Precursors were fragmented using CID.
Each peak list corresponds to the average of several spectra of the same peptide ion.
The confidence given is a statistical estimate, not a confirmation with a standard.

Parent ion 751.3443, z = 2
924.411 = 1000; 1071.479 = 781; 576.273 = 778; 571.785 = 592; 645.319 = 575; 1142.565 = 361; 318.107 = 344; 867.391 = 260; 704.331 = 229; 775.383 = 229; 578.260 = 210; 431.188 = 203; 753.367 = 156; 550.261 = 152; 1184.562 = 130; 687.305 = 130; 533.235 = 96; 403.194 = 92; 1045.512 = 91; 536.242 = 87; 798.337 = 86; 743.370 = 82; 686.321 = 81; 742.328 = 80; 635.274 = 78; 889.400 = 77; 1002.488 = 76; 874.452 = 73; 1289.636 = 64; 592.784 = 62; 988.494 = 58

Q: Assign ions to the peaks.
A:
* 576.27 = y5
* 704.33 = y6
* 867.39 = y7
* 924.41 = y8
* 1071.48 = y9
* 536.24 = y9++
* 1184.56 = y10
* 592.78 = y10++
* 318.11 = b3
* 431.19 = b4
* 578.26 = b5
* 635.27 = b6
* 798.34 = b7
* 686.32 = y6-H2O
* 687.31 = y6-NH3
* 403.19 = a4
* 550.26 = a5
* 742.33 = p-H2O++

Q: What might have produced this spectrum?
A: GEMLFGYQPC(cam)ATK (very strong, 99%)

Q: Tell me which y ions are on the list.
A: y5, y6, y7, y8, y9 and y10.